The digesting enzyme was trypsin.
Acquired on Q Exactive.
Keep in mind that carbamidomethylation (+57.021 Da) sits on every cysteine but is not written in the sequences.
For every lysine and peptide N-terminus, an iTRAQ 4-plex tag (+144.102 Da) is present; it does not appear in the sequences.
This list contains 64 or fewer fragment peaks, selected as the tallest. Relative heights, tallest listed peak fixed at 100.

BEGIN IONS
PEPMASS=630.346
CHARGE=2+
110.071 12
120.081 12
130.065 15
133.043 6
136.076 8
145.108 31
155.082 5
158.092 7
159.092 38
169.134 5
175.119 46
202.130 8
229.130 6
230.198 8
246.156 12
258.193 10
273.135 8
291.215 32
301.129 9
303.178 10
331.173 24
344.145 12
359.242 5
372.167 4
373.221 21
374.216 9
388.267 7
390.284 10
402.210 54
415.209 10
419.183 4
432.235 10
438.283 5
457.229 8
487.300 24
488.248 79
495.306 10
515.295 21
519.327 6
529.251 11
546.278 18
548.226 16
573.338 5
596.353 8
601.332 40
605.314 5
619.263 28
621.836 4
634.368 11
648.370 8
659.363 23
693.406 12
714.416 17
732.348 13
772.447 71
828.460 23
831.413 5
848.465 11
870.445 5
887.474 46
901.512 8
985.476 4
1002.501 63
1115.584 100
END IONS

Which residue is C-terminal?
That is arginine (R).

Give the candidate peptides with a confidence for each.
1. LDDLINWAR: confident, 99%

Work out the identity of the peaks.
175.119 is y1, 246.156 is y2, 432.235 is y3, 546.278 is y4, 659.363 is y5, 772.447 is y6, 887.474 is y7, 1002.501 is y8, 258.193 is b1, 373.221 is b2, 488.248 is b3, 601.332 is b4, 714.416 is b5, 828.460 is b6, 158.092 is y1-NH3, 229.130 is y2-NH3, 415.209 is y3-NH3, 529.251 is y4-NH3, 870.445 is y7-NH3, 985.476 is y8-NH3, 230.198 is a1, 573.338 is a4, 621.836 is precursor-NH3(2+), 273.135 is int NW-CO, 301.129 is int NW, 344.145 is int DDL, 372.167 is int NWA, 457.229 is int DDLI, 159.092 is Imm-W, 145.108 is whole tag

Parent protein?
NADH dehydrogenase [ubiquinone] iron-sulfur protein 7, mitochondrial (Ndufs7, Q9DC70), residues 78 to 86.